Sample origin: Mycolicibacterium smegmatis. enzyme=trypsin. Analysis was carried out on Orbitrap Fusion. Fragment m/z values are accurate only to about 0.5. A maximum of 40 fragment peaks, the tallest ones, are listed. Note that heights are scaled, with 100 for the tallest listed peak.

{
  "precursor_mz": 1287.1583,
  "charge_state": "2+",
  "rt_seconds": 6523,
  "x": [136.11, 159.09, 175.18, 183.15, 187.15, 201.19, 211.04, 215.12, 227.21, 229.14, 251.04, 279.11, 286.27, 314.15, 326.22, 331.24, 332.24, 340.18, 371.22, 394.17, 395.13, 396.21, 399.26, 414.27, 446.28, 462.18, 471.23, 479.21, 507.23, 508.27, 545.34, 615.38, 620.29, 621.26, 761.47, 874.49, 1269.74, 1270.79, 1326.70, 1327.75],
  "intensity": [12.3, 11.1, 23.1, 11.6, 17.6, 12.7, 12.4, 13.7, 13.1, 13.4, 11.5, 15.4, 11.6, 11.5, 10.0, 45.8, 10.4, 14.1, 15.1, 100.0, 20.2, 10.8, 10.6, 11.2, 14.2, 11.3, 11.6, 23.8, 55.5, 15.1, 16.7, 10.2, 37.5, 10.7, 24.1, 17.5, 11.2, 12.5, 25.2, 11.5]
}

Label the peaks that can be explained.
| m/z | ion |
|---|---|
| 136.11 | imm Y |
| 175.18 | y1+ |
| 251.04 | a2+ |
| 279.11 | b2+ |
| 314.15 | y3-NH3+ |
| 331.24 | y3+ |
| 394.17 | b3+ |
| 395.13 | b3+ isotope |
| 446.28 | y4+ |
| 479.21 | a4+ |
| 507.23 | b4+ |
| 508.27 | b4+ isotope |
| 545.34 | y5+ |
| 620.29 | b5+ |
| 621.26 | b5+ isotope |
| 761.47 | y7+ |
| 874.49 | y8+ |
| 1269.74 | y12+ |
| 1326.70 | y13+ |
| 1327.75 | y13+ isotope |

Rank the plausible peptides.
#1 DYDIIIGDLQTGPLNAITDVDGVR | very high

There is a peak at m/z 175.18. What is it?
The peak at m/z 175.18 is y1+: the last residue (R), charge 1+.

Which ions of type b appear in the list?
b2, b3, b4 and b5.